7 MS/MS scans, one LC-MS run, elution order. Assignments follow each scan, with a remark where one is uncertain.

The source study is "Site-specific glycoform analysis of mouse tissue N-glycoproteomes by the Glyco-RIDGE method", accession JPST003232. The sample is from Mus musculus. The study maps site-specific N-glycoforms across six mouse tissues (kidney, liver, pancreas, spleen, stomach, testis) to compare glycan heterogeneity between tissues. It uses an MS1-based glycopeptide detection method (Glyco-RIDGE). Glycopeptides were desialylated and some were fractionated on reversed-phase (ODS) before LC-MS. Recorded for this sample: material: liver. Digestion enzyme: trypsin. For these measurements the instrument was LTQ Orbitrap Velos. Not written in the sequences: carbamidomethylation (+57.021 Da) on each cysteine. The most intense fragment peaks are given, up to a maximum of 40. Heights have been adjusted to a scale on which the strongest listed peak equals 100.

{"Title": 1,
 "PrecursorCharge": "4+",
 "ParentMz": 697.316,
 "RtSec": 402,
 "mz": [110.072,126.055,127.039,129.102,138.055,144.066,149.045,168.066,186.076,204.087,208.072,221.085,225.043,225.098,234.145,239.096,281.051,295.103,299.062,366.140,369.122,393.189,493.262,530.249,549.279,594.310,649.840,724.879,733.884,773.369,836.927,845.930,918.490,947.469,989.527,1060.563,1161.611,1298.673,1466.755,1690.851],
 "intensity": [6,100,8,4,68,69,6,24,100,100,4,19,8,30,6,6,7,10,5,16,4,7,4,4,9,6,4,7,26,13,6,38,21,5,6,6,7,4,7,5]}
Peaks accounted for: y2 +SK 234.145, y5 +STA 493.262, y6 +T 594.310, y9 +PQV 918.490, y10 +A 989.527, y11 +A 1060.563, y12 +T 1161.611, y13 +H 1298.673, y13++ 649.840, y15 +PA 1466.755, y15++ 733.884, b2 +SH 225.098, b4 +PA 393.189, b5 +H 530.249, b8 +TAA 773.369, b11++ +PQV 549.279, y1-H2O 129.102, y15-H2O++ 724.879, ox HexNAc fragment 138.055, ox HexNAc fragment 144.066, ox HexNAc-2H2O 168.066, ox HexNAc-H2O 186.076, ox HexNAc 204.087, ox HexHexNAc 366.140, Y0++ 845.930, Y1++ 947.469, Y0 1690.851, immonium H 110.072
Possible peptides: {"SHPAHTAAPQVTSTASK with O-linked sugar of composition HexNAc3Hex3 (+1095.397 Da); the site is not settled": 0.90}
Measured neutral mass: 2785.235 Da

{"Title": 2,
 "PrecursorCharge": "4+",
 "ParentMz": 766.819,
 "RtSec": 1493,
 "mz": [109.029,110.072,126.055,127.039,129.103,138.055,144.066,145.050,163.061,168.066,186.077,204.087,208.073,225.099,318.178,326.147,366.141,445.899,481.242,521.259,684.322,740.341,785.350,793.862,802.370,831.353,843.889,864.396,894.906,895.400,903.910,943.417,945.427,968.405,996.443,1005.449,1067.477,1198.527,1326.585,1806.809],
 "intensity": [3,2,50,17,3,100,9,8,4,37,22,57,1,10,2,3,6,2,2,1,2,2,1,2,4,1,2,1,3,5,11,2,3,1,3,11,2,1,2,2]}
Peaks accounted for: y3 +GNK 318.178, y4 +Y 481.242, y6 +MQ 740.341, b2 +SH 225.099, b3 +T 326.147, b8 864.396, y1-H2O 129.103, ox HexNAc fragment 138.055, ox HexNAc fragment 144.066, ox HexNAc-2H2O 168.066, ox HexNAc-H2O 186.077, ox HexNAc 204.087, ox HexHexNAc 366.141, Y0++ 802.370, Y1++ 903.910, Y2++ 1005.449, Y1 1806.809, immonium H 110.072
Possible peptides: {"SHTN[+1460.5288]TSHVMQYGNK": 0.90}
Mods: an N-glycan of composition HexNAc4Hex4 on N4; Molecular formula: C122H194N26O63S; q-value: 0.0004; Organism: Mus musculus; Measured neutral mass: 3063.247 Da

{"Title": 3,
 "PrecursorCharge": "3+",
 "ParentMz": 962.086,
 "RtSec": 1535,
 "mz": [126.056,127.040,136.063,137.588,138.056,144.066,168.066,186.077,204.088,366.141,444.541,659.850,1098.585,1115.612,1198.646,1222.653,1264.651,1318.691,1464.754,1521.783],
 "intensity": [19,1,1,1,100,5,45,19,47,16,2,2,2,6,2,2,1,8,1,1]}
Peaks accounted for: none
Possible peptides: no reliable match
Measured neutral mass: 2883.236 Da

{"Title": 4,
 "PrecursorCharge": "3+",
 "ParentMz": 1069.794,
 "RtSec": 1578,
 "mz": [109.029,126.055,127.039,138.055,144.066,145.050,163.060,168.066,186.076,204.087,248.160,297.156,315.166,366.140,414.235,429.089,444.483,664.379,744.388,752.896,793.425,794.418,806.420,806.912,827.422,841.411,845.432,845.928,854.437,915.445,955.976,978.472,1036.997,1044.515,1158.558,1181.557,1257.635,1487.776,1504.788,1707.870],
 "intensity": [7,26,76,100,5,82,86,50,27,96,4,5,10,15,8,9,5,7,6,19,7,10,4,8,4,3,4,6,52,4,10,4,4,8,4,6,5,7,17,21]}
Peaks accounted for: y2 +TK 248.160, y8 841.411, y9 +H 978.472, b3 +VSQ 315.166, b4 +V 414.235, b6 +LH 664.379, b7 +E 793.425, b10 +GGH 1044.515, b11 +N 1158.558, b12 +V 1257.635, b3-H2O 297.156, ox HexNAc fragment 138.055, ox HexNAc fragment 144.066, ox HexNAc-2H2O 168.066, ox HexNAc-H2O 186.076, ox HexNAc 204.087, ox HexHexNAc 366.140, Y0++ 752.896, Y1++ 854.437, Y2++ 955.976, Y3++ 1036.997, Y0 1504.788, Y1 1707.870
Possible peptides: {"VSQVLHEGGHN[+1702.5813]VTK": 0.90}
Mods: an N-glycan of composition HexNAc2Hex8 on N11; Molecular formula: C128H211N23O71; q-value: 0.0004; Measured neutral mass: 3206.360 Da

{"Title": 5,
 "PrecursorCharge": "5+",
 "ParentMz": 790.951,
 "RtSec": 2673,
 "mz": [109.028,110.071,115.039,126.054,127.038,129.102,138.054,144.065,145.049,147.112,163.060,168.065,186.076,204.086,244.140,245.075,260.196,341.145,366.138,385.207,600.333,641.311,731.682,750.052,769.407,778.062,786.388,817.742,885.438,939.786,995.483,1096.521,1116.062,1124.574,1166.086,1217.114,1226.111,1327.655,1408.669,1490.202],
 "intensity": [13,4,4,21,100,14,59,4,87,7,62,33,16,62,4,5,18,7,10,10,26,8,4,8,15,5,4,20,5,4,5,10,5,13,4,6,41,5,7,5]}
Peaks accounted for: y1 +K 147.112, y2 +L 260.196, y6 600.333, b2 +SR 244.140, b5 +YPH 641.311, b6 +K 769.407, b6++ 385.207, y1-H2O 129.102, ox HexNAc fragment 138.054, ox HexNAc fragment 144.065, ox HexNAc-2H2O 168.065, ox HexNAc-H2O 186.076, ox HexNAc 204.086, ox HexHexNAc 366.138, Y0+++ 750.052, Y1+++ 817.742, Y2+++ 885.438, Y0++ 1124.574, Y1++ 1226.111, Y2++ 1327.655, Y3++ 1408.669, internal PGAD 341.145, immonium H 110.071
Possible peptides: {"SRYPHKPEIN[+1702.5813]STTHPGADLK": 0.90}
Mods: an N-glycan of composition HexNAc2Hex8 on N10; Molecular formula: C162H260N32O81; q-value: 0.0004; Organism: Mus musculus; Measured neutral mass: 3949.719 Da

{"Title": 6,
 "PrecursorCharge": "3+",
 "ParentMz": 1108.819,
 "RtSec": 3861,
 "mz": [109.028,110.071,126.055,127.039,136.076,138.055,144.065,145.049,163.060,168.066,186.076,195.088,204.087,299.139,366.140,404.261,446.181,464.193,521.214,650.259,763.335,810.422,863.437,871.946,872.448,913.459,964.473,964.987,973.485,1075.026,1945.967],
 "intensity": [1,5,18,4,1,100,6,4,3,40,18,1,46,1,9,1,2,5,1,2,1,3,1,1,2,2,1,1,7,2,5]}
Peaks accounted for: y3 +TRK 404.261, b3 +YYH 464.193, b4 +G 521.214, b5 +E 650.259, b6 +L 763.335, b3-H2O 446.181, a2 299.139, ox HexNAc fragment 138.055, ox HexNAc fragment 144.065, ox HexNAc-2H2O 168.066, ox HexNAc-H2O 186.076, ox HexNAc 204.087, ox HexHexNAc 366.140, Y0++ 871.946, Y1++ 973.485, Y2++ 1075.026, Y1 1945.967, internal HG 195.088, immonium H 110.071, immonium Y 136.076, Y0++ isotope 872.448
Possible peptides: {"YYHGELSYLN[+1581.5551]VTRK": 0.90}
Mods: an N-glycan of composition HexNAc3Hex6 on N10; Molecular formula: C140H218N24O68; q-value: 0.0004; Measured neutral mass: 3323.435 Da

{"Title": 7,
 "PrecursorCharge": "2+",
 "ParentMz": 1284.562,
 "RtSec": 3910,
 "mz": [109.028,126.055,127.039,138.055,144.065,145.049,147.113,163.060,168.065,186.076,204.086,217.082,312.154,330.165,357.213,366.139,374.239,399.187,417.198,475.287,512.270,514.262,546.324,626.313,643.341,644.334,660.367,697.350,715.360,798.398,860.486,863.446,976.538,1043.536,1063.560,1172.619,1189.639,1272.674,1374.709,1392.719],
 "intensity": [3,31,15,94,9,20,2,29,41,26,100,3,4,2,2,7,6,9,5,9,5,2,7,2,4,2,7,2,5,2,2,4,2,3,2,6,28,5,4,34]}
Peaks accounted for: y1 +K 147.113, y3 +NI 374.239, y4 +T 475.287, y5 +A 546.324, y6 +N 660.367, y8 +SI 860.486, b2 +DT 217.082, b3 +L 330.165, b4 +S 417.198, b7 +INA 715.360, b10 +TNI 1043.536, y3-NH3 357.213, y6-NH3 643.341, b3-H2O 312.154, b4-H2O 399.187, b5-H2O 512.270, b6-H2O 626.313, b7-H2O 697.350, b8-H2O 798.398, ox HexNAc fragment 138.055, ox HexNAc fragment 144.065, ox HexNAc-2H2O 168.065, ox HexNAc-H2O 186.076, ox HexNAc 204.086, ox HexHexNAc 366.139, Y0 1189.639, Y1 1392.719
Possible peptides: {"DTLSIN[+1378.4757]ATNIK": 0.90}
Mods: an N-glycan of composition HexNAc2Hex6 on N6; Molecular formula: C102H174N16O59; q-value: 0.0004; Organism: Mus musculus; Measured neutral mass: 2567.109 Da